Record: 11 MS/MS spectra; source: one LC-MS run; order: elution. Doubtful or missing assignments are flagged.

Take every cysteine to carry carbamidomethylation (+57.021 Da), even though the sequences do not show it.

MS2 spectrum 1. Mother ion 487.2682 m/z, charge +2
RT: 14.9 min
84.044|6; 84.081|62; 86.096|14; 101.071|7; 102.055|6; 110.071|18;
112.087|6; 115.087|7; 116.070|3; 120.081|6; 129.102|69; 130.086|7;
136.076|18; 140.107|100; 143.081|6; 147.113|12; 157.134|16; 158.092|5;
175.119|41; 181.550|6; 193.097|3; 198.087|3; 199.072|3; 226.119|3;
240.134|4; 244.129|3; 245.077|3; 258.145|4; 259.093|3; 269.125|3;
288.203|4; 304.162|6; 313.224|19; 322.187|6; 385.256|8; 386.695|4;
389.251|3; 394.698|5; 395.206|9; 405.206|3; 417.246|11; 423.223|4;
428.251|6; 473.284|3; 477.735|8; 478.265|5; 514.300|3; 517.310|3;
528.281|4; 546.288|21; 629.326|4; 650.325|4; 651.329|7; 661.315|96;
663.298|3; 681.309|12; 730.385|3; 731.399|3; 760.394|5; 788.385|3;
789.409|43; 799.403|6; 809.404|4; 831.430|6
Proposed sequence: K(prop)KDELER
Conf.: 70%
Lower-ranked matches: KK(prop)DELER, 10%; (prop)-KKDELER, 5%
Positional isomers that this scan does not fully resolve.
Ion assignments (top candidate):
immonium E-H2O: 84.044
immonium K-NH3: 84.081
immonium L/I: 86.096
immonium E: 102.055
immonium R-NH3: 112.087
a1+: 157.134
y1-NH3+: 158.092
y1+: 175.119
y2+: 304.162
b2+: 313.224
y6-NH3++: 386.695
y6++: 395.206
y3+: 417.246
b3+: 428.251
p-H2O++: 478.265
y4-H2O+: 528.281
y4+: 546.288
y5+: 661.315
y6+: 789.409

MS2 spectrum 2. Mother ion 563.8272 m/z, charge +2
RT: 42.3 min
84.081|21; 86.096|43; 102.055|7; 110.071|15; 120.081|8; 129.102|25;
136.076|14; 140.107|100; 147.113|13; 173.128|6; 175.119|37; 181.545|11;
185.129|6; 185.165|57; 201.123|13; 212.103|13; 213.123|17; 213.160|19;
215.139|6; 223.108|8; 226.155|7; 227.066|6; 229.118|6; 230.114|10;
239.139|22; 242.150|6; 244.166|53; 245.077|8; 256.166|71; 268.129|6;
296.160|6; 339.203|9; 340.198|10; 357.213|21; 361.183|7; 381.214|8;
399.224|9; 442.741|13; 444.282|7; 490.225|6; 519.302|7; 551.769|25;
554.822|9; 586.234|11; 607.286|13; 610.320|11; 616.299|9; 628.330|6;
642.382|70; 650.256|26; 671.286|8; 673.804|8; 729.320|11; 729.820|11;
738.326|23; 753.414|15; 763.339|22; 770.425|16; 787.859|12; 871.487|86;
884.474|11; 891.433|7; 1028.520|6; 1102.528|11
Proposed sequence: AK(prop)TQPTSLPK
Conf.: 90%
Mods: propionylation on K2
Explained intensity: 42%
Cleavages seen: 6 of 9
Order not fixed by the main ion series: A1-K2, P5-T6, S7-L8
Ion assignments:
immonium K-NH3: 84.081
immonium L/I: 86.096
y1-H2O+: 129.102
y1+: 147.113
y2-H2O+: 226.155
b2-NH3+: 239.139
y2+: 244.166
b2+: 256.166
b3-H2O+: 339.203
b3+: 357.213
internal PTSL: 399.224
y4+: 444.282
y9-H2O++: 519.302
p-H2O++: 554.822
y6+: 642.382
y7-NH3+: 753.414
y8+: 871.487

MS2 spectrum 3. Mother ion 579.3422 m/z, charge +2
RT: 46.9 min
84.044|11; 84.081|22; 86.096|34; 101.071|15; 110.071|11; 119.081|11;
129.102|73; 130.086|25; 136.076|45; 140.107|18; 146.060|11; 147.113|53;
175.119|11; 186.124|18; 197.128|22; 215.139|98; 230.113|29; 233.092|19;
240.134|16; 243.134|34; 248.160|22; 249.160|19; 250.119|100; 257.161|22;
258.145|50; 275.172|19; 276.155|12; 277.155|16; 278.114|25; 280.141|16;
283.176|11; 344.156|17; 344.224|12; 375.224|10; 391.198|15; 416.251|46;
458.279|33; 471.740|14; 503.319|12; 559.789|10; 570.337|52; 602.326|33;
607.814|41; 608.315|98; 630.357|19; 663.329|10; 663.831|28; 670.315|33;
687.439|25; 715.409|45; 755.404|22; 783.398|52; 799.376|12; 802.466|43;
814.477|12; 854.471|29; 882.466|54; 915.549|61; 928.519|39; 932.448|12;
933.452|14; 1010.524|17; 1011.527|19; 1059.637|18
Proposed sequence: EILDK(prop)KVEK
Conf.: 85%
Mods: propionylation on K5
Explained intensity: 36%
Cleavages seen: 7 of 8
Order not fixed by the main ion series: E1-I2
Ion assignments:
immonium E-H2O: 84.044
immonium K-NH3: 84.081
immonium L/I: 86.096
y1-H2O+: 129.102
y1-NH3+: 130.086
y1+: 147.113
a2+: 215.139
b2+: 243.134
y2-H2O+: 258.145
y2+: 276.155
y5++: 344.224
y3+: 375.224
y7++: 458.279
y4+: 503.319
p-H2O++: 570.337
y5+: 687.439
y6+: 802.466
y7+: 915.549

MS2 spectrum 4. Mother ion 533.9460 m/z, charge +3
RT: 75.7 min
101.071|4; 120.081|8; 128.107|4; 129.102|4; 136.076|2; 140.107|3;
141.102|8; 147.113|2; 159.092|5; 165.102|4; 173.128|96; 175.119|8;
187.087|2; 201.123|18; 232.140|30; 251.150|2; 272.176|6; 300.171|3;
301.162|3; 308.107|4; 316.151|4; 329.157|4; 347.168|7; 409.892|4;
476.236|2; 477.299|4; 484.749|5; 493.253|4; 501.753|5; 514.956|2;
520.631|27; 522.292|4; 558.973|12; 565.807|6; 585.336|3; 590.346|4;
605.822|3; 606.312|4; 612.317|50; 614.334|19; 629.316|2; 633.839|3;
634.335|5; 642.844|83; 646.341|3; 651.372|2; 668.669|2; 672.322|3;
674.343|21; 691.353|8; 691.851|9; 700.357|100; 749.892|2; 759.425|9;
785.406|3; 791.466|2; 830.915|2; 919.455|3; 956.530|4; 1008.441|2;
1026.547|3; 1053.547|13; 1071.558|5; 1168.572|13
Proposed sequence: TVDGPSGK(prop)LWRDGR
Conf.: 90%
Mods: propionylation on K8
Explained intensity: 63%
Cleavages seen: 9 of 13
Order not fixed by the main ion series: G7-R11
Ion assignments:
immonium W: 159.092
a2+: 173.128
y1+: 175.119
b2+: 201.123
y2+: 232.140
internal LW-CO: 272.176
internal LW: 300.171
b3+: 316.151
y3-H2O+: 329.157
y3+: 347.168
y8++: 522.292
y9++: 565.807
y10-NH3++: 605.822
y10++: 614.334
y11-H2O++: 633.839
y11-NH3++: 634.335
y11++: 642.844
y5-NH3+: 672.322
y12-H2O++: 691.353
y12-NH3++: 691.851
y12++: 700.357
y13++: 749.892
y6-NH3+: 785.406
y8-NH3+: 1026.547

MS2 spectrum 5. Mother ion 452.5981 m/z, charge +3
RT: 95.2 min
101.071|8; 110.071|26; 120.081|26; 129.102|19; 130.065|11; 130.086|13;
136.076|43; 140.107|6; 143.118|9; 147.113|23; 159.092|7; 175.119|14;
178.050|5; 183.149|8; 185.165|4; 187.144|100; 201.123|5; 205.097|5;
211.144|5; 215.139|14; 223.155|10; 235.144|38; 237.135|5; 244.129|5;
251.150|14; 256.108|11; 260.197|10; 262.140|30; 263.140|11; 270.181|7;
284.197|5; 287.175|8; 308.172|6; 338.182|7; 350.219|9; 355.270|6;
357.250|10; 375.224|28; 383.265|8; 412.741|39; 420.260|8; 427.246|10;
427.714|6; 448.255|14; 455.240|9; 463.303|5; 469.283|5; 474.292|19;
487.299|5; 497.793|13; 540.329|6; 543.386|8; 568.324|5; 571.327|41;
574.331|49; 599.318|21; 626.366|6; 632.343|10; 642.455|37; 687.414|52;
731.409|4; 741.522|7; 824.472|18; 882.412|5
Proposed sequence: TLFGLHLSQK(prop)R
Conf.: 85%
Mods: propionylation on K10
Explained intensity: 47%
Cleavages seen: 8 of 10
Order not fixed by the main ion series: T1-L2, Q9-K10
Ion assignments:
immonium Q: 101.071
immonium H: 110.071
immonium F: 120.081
y1+: 175.119
a2+: 187.144
internal LS: 201.123
internal FG: 205.097
b2+: 215.139
internal LH-CO: 223.155
internal LH: 251.150
internal GLH: 308.172
internal HLS: 338.182
y6++: 412.741
internal FGLH: 455.240
y7++: 469.283
y3+: 487.299
y8++: 497.793
y9++: 571.327
y4+: 574.331
y5+: 687.414
y6+: 824.472

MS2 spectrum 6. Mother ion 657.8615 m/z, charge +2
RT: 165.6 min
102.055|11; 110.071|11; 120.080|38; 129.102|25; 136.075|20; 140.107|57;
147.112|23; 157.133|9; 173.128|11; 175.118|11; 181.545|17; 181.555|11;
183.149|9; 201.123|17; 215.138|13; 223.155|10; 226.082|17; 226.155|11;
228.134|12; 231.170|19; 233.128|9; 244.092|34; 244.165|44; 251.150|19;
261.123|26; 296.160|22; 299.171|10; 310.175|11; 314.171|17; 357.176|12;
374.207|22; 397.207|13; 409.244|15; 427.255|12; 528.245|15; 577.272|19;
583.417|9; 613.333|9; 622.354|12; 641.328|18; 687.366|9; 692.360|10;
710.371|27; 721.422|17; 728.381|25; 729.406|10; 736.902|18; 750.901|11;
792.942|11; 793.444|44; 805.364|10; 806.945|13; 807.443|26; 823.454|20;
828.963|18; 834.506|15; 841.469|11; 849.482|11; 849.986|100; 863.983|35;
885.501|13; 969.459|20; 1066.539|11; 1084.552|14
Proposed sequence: EK(prop)LEATINELV
Conf.: 90%
Mods: propionylation on K2
Explained intensity: 17%
Cleavages seen: 5 of 10
Order not fixed by the main ion series: E1-K2, E4-T6, N8-E9, L10-V11
Ion assignments:
a1+: 102.055
y2+: 231.170
b2-H2O+: 296.160
b2+: 314.171
b3-H2O+: 409.244
b3+: 427.255
b6-H2O+: 710.371
b6+: 728.381
b7-H2O+: 823.454
b7+: 841.469
b9-H2O+: 1066.539
b9+: 1084.552

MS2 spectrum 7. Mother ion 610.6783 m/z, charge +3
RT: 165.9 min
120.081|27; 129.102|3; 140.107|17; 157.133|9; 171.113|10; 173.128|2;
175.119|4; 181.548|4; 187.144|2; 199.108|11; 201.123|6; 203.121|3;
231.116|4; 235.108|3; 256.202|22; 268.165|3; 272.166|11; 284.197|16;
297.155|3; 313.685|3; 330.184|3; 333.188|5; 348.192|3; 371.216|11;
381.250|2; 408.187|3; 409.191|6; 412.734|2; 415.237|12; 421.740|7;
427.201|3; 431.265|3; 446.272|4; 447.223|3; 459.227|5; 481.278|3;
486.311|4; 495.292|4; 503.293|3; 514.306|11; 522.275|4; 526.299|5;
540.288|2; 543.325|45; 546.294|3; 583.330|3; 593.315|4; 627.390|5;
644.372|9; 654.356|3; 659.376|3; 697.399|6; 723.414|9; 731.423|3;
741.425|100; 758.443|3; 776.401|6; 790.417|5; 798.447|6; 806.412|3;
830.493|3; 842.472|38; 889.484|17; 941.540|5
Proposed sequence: K(prop)VMVLDFVTPTPLGTR
Conf.: 90%
Mods: propionylation on K1
Explained intensity: 79%
Cleavages seen: 12 of 15
Order not fixed by the main ion series: K1-V2, D6-F7, G14-T15
Ion assignments:
immonium F: 120.081
a1+: 157.133
internal LG: 171.113
internal VT-CO: 173.128
y1+: 175.119
internal TP: 199.108
internal VT: 201.123
internal VM-CO: 203.121
internal VM: 231.116
a2+: 256.202
internal PLG: 268.165
y5++: 272.166
b2+: 284.197
y6-H2O++: 313.685
internal VMV: 330.184
y3+: 333.188
internal FVT: 348.192
y7++: 371.216
y8-H2O++: 412.734
b3+: 415.237
y8++: 421.740
y4+: 446.272
internal MVLD: 459.227
a4+: 486.311
b4+: 514.306
y5-NH3+: 526.299
y5+: 543.325
y11-H2O++: 593.315
b5+: 627.390
y6+: 644.372
y7-H2O+: 723.414
y7+: 741.425
y8+: 842.472
b7+: 889.484
y9+: 941.540

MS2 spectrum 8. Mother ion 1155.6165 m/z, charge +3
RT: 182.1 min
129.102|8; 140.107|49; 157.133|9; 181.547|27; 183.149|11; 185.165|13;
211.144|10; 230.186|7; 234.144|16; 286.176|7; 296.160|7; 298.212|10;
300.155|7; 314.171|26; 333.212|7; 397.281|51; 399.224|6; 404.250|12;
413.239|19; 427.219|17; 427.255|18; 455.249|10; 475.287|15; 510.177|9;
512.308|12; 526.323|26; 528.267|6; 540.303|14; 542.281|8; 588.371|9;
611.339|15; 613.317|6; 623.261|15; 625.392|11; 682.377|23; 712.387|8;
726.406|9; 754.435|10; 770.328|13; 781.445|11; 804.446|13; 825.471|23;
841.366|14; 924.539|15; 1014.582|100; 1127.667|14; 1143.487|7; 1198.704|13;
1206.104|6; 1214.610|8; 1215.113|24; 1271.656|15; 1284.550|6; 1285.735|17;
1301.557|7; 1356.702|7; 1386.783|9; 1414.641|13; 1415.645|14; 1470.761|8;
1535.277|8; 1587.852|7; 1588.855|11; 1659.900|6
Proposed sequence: VLK(prop)EVEAVIPDHCIFASNTSALPISEIAAVSK
Conf.: 90%
Mods: propionylation on K3
Explained intensity: 66%
Cleavages seen: 18 of 31
Order not fixed by the main ion series: V1-K3, P10-A16, S17-T19, P23-I24, S25-E26, S31-K32
Ion assignments:
y1-H2O+: 129.102
internal IP-CO: 183.149
a2+: 185.165
internal IP: 211.144
y2+: 234.144
y6-NH3++: 286.176
internal K(prop)E-H2O: 296.160
internal LK(prop): 298.212
internal VEA: 300.155
internal K(prop)E: 314.171
y3+: 333.212
b3+: 397.281
internal VEAV: 399.224
y4+: 404.250
b7++: 413.239
internal PISE: 427.219
internal LK(prop)E: 427.255
y5+: 475.287
internal PDHC: 510.177
b4+: 526.323
internal PISEI: 540.303
internal K(prop)EVE: 542.281
y6+: 588.371
internal PISEIA: 611.339
internal PDHCI: 623.261
b5+: 625.392
b6+: 754.435
internal PDHCIF: 770.328
y8+: 804.446
b7+: 825.471
b8+: 924.539
y10+: 1014.582
y11+: 1127.667
y12+: 1198.704
y23-NH3++: 1206.104
y23++: 1214.610
y13+: 1285.735
y16+: 1587.852
y16+ isotope: 1588.855

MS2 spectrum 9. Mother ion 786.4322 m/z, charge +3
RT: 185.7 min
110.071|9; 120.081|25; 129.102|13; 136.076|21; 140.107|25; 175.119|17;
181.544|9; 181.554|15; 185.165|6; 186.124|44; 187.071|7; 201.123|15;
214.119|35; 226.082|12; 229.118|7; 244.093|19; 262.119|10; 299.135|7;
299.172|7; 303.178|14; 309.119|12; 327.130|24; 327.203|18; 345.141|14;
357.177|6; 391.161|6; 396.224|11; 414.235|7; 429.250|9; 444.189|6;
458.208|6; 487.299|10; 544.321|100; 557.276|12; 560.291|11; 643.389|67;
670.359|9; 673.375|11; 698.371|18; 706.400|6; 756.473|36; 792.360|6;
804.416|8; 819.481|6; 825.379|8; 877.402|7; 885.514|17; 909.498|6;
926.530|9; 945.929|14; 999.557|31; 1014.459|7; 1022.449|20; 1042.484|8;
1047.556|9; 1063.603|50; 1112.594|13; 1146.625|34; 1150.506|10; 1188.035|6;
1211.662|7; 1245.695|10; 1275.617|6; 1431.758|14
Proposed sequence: NVLSLTNK(prop)GEVFNELVGK(prop)QR
Conf.: 90%
Mods: propionylation on K8 and propionylation on K18
Explained intensity: 60%
Cleavages seen: 14 of 19
Order not fixed by the main ion series: N1-V2, L5-K8, G9-E10
Ion assignments:
immonium F: 120.081
y1+: 175.119
a2+: 186.124
internal GE: 187.071
internal LS: 201.123
b2+: 214.119
internal NE-H2O: 226.082
internal EV: 229.118
internal NE: 244.093
internal FN: 262.119
internal NK(prop): 299.172
y2+: 303.178
b3+: 327.203
internal NEL: 357.177
internal FNE: 391.161
b4-H2O+: 396.224
b4+: 414.235
y3+: 487.299
y4+: 544.321
y5+: 643.389
y6+: 756.473
y7+: 885.514
b8-NH3+: 909.498
b8+: 926.530
y8+: 999.557
b10+: 1112.594
y9+: 1146.625
b11+: 1211.662
y10+: 1245.695
y12+: 1431.758

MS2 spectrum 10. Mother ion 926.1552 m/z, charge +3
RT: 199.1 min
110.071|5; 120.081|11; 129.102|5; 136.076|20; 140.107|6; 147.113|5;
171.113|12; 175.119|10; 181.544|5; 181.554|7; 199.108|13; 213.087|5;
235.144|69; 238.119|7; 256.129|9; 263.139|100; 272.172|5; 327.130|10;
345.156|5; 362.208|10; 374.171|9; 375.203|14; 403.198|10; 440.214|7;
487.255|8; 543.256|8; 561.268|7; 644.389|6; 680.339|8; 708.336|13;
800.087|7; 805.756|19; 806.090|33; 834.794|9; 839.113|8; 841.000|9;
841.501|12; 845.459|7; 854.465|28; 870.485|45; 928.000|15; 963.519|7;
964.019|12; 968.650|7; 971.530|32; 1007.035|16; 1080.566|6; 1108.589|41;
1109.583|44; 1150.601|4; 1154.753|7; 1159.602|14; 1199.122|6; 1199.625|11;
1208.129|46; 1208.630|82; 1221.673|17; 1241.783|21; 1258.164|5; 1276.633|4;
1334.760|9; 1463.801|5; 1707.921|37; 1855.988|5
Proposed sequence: VYVPTGFSAFPFELLHTPEK(prop)WVR
Conf.: 85%
Mods: propionylation on K20
Explained intensity: 81%
Cleavages seen: 16 of 22
Order not fixed by the main ion series: V1-Y2, T5-G6, P11-F12, P18-E19, K20-V22
Ion assignments:
immonium H: 110.071
immonium F: 120.081
immonium Y: 136.076
internal PT-CO: 171.113
y1+: 175.119
internal PT: 199.108
a2+: 235.144
internal PTG-H2O: 238.119
internal PTG: 256.129
b2+: 263.139
b3+: 362.208
internal PFE: 374.171
internal PTGF: 403.198
internal PFEL: 487.255
internal PTGFSA: 561.268
y4+: 644.389
y20+++: 805.756
y20+++ isotope: 806.090
y13-H2O++: 845.459
y13++: 854.465
y6+: 870.485
y14++: 928.000
y15++: 963.519
y15++ isotope: 964.019
y7+: 971.530
y16++: 1007.035
y17++: 1080.566
y8+: 1108.589
y8+ isotope: 1109.583
y19++: 1159.602
y20-H2O++: 1199.122
y20-NH3++: 1199.625
y20++: 1208.129
y20++ isotope: 1208.630
y9+: 1221.673
y10+: 1334.760
y11+: 1463.801
y13+: 1707.921

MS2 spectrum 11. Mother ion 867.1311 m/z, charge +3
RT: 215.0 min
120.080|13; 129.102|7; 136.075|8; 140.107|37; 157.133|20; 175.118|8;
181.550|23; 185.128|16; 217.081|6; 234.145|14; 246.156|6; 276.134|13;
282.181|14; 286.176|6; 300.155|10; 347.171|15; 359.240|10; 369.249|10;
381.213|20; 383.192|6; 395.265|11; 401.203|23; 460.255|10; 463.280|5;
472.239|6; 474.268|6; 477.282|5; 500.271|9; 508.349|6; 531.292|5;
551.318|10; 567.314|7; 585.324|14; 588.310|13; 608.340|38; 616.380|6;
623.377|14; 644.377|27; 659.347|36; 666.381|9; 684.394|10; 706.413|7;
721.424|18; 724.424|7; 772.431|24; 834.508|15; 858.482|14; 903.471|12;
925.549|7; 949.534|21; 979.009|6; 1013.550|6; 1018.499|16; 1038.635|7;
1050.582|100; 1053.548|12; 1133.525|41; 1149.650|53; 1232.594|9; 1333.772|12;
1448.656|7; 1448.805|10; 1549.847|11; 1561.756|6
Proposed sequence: FQALK(prop)PK(prop)LLDTVDDMLANDIAR
Conf.: 90%
Mods: propionylation on K5 and propionylation on K7
Explained intensity: 38%
Cleavages seen: 18 of 21
Order not fixed by the main ion series: F1-Q2, P6-K7, D10-T11
Ion assignments:
immonium F: 120.080
y1+: 175.118
y2+: 246.156
b2+: 276.134
internal DIA: 300.155
b3+: 347.171
y3+: 359.240
internal ALK(prop): 369.249
internal LK(prop)P: 395.265
b4+: 460.255
b7++: 463.280
y4+: 474.268
internal PK(prop)LL: 508.349
y5+: 588.310
a5+: 616.380
internal PK(prop)LLD: 623.377
b5+: 644.377
y6+: 659.347
b11++: 684.394
internal PK(prop)LLDT: 724.424
y7+: 772.431
y8+: 903.471
b7+: 925.549
y9+: 1018.499
b8+: 1038.635
y10+: 1133.525
y11+: 1232.594
y13+: 1448.656
y14+: 1561.756

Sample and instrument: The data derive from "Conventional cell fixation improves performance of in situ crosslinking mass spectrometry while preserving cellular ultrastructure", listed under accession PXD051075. The study covers Escherichia coli and Homo sapiens. Sample details: strain: A549; material: cells; treatment: no fixation; dose: 1 mM labeling reagent; time: 30 min labeling; medium: Ham's F-12K with 10% FBS. Proteolysis: trypsin. Which instrument and fragmentation? Orbitrap Eclipse and HCD.